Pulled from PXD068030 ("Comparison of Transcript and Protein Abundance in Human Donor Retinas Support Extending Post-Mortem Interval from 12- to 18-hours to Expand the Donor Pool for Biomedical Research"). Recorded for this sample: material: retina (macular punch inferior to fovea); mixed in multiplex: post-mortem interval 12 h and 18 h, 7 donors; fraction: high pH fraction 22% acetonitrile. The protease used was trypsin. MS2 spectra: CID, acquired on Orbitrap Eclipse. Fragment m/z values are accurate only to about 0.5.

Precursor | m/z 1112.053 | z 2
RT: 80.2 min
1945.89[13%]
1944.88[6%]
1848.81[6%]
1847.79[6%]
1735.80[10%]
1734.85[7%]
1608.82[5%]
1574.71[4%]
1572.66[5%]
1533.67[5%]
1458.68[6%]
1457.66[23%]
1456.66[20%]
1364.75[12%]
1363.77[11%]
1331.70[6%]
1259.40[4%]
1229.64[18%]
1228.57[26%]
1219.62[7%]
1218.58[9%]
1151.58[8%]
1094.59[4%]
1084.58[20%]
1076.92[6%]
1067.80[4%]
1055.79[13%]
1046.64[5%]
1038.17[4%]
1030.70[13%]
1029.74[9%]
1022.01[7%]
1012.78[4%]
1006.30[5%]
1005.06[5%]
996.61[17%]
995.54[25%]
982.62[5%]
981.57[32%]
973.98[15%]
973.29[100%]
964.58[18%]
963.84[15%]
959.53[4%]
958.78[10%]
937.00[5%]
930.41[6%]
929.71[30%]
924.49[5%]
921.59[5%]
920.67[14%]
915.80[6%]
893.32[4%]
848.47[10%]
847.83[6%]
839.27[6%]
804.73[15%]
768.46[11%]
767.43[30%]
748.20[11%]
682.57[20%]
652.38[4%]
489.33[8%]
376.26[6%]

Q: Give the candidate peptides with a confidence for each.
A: (tmtpro)-AIYDIDRPDMISYSPY
Conf.: secure

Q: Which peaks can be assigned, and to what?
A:
- y(10), 1228.57
- y(12) +ID, 1456.66
- y(14) +YD, 1734.85
- y(15) +I, 1847.79
- y(15)²⁺, 924.49
- b(1) +(tmtpro)-A, 376.26
- b(2) +I, 489.33
- b(3) +Y, 652.38
- b(4) +D, 767.43
- b(6) +ID, 995.54
- b(7) +R, 1151.58
- b(9) +PD, 1363.77
- b(9)²⁺, 682.57
- b(13)²⁺, 929.71
- b(14) +S, 1944.88
- b(14)²⁺, 973.29
- b(4) M+1, 768.46
- b(6) M+1, 996.61
- y(10) M+1, 1229.64
- y(12) M+1, 1457.66
- y(15) M+1, 1848.81

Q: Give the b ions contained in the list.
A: b1, b2, b3, b4, b6, b7, b9, b13 and b14.

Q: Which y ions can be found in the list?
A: y10, y12, y14 and y15.

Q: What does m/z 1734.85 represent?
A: Peak at m/z 1734.85, assigned y(14): the last 14 residues (YDIDRPDMISYSPY), charge 1+.

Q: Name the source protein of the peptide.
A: Actin-binding LIM protein 2 (ABLIM2, Q6H8Q1), residues 321 to 336.